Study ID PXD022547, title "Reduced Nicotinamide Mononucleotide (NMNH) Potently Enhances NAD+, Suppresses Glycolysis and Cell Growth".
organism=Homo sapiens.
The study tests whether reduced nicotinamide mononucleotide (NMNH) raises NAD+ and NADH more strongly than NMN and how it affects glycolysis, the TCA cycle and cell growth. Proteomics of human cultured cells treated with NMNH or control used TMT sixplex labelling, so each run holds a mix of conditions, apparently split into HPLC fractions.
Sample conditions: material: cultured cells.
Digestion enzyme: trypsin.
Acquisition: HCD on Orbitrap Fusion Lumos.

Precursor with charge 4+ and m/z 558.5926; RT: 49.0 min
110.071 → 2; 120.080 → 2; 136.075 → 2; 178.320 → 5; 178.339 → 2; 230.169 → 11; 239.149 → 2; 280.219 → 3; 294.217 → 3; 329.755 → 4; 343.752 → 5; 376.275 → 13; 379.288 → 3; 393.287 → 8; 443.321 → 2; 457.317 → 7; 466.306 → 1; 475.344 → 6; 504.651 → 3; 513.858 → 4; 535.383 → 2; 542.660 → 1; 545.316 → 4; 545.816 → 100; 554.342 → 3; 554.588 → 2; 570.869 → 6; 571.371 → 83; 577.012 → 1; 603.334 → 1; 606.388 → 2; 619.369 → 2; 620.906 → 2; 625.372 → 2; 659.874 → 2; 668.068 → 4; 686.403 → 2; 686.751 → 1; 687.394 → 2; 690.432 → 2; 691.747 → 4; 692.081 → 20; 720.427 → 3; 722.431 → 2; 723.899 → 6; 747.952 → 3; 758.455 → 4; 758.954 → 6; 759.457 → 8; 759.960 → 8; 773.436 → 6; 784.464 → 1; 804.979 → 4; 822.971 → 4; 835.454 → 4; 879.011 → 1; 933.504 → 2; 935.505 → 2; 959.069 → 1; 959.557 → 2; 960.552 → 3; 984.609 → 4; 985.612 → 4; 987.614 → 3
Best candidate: [+229.1629]-K[+229.1629]VVQLDVRDNMVK[+229.1629]
P(correct): 0.99
Modified residues: a TMT 6/10/11-plex tag on the N-terminus, a TMT 6/10/11-plex tag on K1 and a TMT 6/10/11-plex tag on K13 | Molecular formula: C90[13C]12H178N23[15N]3O26S | Calculated mass: 2230.3440 Da | Matched intensity: 69% | Bonds covered: 12 of 12 | Source protein: Apoptosis-inducing factor 1, mitochondrial (AIFM1, O95831) | Protein positions: 232-244
Fragment ions: whole tag at 230.169, b1++ at 294.217, b2++ at 343.752, y1 at 376.275, b3++ at 393.287, b4++ at 457.317, b8+++ at 466.306, y2 at 475.344, b9+++ at 504.651, b5++ at 513.858, b10+++ at 542.660, y7++ at 545.816, p-NH3++++ at 554.342, p-NH3++++ iso1 at 554.588, b6++ at 571.371, y8++ at 603.334, y3 at 606.388, b12+++ at 619.369, b7++ at 620.906, y9++ at 659.874, y4 at 720.427, y10++ at 723.899, b9-NH3++ at 747.952, y11++ at 773.436, b10-NH3++ at 804.979, y12++ at 822.971, y5 at 835.454, b11++ at 879.011